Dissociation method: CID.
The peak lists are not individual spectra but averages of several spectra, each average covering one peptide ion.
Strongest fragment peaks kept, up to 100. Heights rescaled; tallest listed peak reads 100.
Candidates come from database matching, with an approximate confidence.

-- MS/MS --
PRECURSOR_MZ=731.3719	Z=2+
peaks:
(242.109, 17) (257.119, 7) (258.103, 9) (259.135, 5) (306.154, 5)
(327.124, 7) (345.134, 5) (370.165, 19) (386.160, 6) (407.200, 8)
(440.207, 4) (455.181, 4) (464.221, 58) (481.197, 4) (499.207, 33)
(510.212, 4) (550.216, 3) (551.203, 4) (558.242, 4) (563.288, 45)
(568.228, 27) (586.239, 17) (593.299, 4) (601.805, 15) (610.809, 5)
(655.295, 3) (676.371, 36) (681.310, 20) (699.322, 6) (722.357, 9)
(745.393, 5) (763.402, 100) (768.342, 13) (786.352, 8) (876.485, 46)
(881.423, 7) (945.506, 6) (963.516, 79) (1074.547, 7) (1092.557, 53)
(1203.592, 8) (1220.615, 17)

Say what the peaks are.
242.109 -> b3, 257.119 -> internal GAQ, 258.103 -> internal QE, 306.154 -> y2, 327.124 -> internal QES-H2O, 345.134 -> internal QES, 370.165 -> b4, 386.160 -> internal GAQE, 407.200 -> y3, 464.221 -> y4, 481.197 -> b5-H2O, 499.207 -> b5, 558.242 -> a6, 563.288 -> y5, 568.228 -> b6-H2O, 586.239 -> b6, 601.805 -> y11-H2O++, 610.809 -> y11++, 676.371 -> y6, 681.310 -> b7-H2O, 699.322 -> b7, 722.357 -> p-H2O++, 745.393 -> y7-H2O, 763.402 -> y7, 768.342 -> b8-H2O, 786.352 -> b8, 876.485 -> y8, 881.423 -> b9-H2O, 945.506 -> y9-H2O, 963.516 -> y9, 1074.547 -> y10-H2O, 1092.557 -> y10, 1203.592 -> y11-NH3, 1220.615 -> y11

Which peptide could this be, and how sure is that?
1. [Acetyl]-AGAQESLSLVGTMR (confidence 99%)

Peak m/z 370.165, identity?
The ion observed at m/z 370.165 is b4. It represents the first 4 residues (AGAQ), charge 1+.

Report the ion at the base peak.
The signal at m/z 763.402 is annotated y7: the last 7 residues (SLVGTMR), charge 1+.